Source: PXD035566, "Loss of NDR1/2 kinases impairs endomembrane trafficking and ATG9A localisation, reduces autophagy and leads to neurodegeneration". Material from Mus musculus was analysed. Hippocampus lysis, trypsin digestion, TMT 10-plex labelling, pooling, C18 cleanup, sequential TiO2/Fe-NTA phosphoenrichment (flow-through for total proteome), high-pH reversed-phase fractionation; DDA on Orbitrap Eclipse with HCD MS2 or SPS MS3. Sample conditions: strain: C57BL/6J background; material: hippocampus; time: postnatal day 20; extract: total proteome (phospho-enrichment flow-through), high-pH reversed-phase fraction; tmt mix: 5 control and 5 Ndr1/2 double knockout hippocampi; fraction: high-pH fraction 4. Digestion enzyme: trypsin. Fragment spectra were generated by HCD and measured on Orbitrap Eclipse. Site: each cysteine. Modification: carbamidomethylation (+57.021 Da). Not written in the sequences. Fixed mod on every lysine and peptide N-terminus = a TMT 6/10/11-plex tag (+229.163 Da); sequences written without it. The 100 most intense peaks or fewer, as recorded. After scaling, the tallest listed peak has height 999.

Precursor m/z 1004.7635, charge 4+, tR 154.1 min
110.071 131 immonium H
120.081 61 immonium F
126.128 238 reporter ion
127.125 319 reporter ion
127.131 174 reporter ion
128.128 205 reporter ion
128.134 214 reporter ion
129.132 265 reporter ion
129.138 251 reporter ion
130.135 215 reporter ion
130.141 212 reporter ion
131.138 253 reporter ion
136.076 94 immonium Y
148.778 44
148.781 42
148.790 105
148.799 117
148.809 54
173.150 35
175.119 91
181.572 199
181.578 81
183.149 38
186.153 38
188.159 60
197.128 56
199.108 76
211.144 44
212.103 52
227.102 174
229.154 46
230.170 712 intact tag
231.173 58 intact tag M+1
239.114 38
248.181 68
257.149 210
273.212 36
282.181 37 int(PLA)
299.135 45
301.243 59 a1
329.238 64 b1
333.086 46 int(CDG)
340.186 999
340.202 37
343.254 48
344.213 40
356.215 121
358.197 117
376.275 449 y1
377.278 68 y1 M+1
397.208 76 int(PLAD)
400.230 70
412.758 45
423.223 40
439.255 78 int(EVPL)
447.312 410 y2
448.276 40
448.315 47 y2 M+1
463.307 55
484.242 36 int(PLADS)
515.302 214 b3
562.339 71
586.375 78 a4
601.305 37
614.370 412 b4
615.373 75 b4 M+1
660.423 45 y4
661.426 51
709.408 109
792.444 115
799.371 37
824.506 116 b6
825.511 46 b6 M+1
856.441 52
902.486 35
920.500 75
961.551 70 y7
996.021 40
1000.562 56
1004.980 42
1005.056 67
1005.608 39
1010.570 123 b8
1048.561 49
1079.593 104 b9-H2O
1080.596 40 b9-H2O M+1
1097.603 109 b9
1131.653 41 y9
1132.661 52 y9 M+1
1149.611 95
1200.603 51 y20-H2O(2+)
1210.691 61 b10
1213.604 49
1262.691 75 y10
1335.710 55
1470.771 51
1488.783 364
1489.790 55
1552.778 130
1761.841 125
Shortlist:
1) VGEVPLADSILCDGLTDAFHNYHMGITAENVAK, probable
PTMs: only the fixed ones | Error: +0.6 ppm | Matched intensity: 56% | Cleavages seen: 13 of 32 | Species: Mus musculus | Observed mass: 4015.025 Da | Order taken from the database: G2-E3, P5-L6, A7-D8, L11-H23, G25-I26, T27-E29, N30-V31